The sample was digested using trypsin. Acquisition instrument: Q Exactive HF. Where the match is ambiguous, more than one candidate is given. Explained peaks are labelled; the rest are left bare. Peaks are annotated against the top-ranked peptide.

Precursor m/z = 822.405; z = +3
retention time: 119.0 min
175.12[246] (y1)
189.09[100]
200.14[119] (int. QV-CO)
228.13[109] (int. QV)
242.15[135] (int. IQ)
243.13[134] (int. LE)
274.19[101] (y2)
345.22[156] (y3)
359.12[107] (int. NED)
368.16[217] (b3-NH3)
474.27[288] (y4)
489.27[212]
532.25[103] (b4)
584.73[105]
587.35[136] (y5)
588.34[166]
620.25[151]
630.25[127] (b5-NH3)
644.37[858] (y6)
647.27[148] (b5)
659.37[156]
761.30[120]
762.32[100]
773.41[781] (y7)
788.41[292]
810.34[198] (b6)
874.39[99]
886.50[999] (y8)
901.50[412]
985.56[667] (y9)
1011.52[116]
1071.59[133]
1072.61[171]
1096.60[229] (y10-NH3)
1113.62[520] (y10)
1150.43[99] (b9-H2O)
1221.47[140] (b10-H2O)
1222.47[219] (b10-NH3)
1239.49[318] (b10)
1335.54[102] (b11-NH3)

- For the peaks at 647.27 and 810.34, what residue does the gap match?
  A residue mass of 163.06, that of tyrosine (Y), matches the observed gap of 163.07.

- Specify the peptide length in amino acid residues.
  Length: 21 residues.

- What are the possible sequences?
  QQQFDYNEDAIQVLEGLEAVR (0.99)

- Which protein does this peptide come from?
  DNA topoisomerase 4 subunit B (parE, A0ABM5LWY9), residues 5 to 25.